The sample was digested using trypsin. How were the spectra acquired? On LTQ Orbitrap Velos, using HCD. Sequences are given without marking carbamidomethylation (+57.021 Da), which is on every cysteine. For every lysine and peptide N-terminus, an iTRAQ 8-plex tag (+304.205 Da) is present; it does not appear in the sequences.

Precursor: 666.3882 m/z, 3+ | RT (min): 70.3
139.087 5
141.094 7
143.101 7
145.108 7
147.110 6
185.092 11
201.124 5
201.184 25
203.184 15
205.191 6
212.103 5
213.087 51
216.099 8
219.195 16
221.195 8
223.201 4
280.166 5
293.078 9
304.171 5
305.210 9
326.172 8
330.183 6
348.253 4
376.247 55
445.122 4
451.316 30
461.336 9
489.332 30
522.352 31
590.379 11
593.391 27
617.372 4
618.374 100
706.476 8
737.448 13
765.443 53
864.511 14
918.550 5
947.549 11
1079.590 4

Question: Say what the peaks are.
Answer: {"451.316": "y1", "522.352": "y2", "593.391": "y3", "706.476": "y4", "918.550": "y6", "376.247": "b1", "489.332": "b2", "618.374": "b3", "765.443": "b4", "864.511": "b5", "1079.590": "b7", "947.549": "b6-H2O", "348.253": "a1", "461.336": "a2", "590.379": "a3", "737.448": "a4", "185.092": "PD-CO internal", "201.124": "VT internal", "212.103": "NP internal", "213.087": "PD internal", "216.099": "TN internal", "326.172": "PDI internal", "305.210": "intact tag"}

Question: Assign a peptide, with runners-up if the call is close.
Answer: ALEFVTNPDIAAK
Match confidence: near certain